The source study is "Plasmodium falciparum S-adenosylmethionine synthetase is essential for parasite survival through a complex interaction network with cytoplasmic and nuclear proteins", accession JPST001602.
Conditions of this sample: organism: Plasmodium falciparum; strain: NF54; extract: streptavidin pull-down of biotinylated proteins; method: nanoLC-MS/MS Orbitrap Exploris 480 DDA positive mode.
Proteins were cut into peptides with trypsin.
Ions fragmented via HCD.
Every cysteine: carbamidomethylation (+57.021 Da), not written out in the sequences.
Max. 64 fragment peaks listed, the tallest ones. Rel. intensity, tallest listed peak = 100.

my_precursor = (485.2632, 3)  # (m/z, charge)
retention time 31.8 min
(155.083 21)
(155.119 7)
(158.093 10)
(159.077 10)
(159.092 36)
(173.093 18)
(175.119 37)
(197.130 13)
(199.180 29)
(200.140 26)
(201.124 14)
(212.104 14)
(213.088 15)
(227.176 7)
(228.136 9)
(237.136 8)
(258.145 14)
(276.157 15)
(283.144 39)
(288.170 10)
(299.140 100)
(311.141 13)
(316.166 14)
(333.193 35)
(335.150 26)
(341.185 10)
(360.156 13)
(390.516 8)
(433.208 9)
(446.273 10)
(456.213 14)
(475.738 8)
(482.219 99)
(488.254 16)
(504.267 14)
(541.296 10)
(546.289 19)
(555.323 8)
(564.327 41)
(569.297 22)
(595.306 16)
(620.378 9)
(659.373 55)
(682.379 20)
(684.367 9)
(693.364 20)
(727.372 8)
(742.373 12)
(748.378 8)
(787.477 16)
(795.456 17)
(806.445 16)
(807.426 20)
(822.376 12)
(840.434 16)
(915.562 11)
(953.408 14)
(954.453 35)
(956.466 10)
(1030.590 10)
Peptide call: YYPDKDILIWK
Conf.: 99%
Mods: none; Elemental formula: C72H104N14O18; Mass error: +1.7 ppm; Explained intensity: 26%; Bonds covered: 6 of 10; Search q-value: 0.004; Order not shown by the fragments: D6-L8, W10-K11
Peak annotations:
mz,ion
159.092,imm(W)
299.140,a2
316.166,y2-NH3
333.193,y2
446.273,y3
555.323,y9-H2O^2
564.327,y9^2
682.379,PDKDIL internal
787.477,y6
915.562,y7
1030.590,y8